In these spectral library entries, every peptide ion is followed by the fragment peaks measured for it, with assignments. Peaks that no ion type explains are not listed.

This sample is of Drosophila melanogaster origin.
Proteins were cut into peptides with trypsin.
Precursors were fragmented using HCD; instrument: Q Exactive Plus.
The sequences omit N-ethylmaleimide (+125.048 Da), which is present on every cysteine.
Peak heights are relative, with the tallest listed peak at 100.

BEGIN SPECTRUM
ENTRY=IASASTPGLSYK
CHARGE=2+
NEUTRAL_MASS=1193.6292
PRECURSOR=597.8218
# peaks
86.097 100 = imm(L/I)
1010.515 39 = y10
185.129 39 = b2
129.102 30 = y1-H2O
157.134 29 = a2
664.367 28 = y6
852.446 17 = y8
84.081 13 = imm(K-NH3)
1081.553 11 = y11
147.113 11 = y1
201.124 9 = internal LS
212.103 9 = internal ASA-H2O
159.077 8 = internal AS
765.414 8 = y7
272.161 7 = b3
923.481 7 = y9
136.076 7 = imm(Y)
254.150 7 = b3-H2O
496.757 7 = y10-H2O^2+
130.086 6 = y1-NH3
230.113 6 = internal ASA
325.187 5 = b4-H2O
131.082 5 = internal AS-CO
397.209 5 = y3
992.503 4 = y10-H2O
END SPECTRUM
Confidence: 99%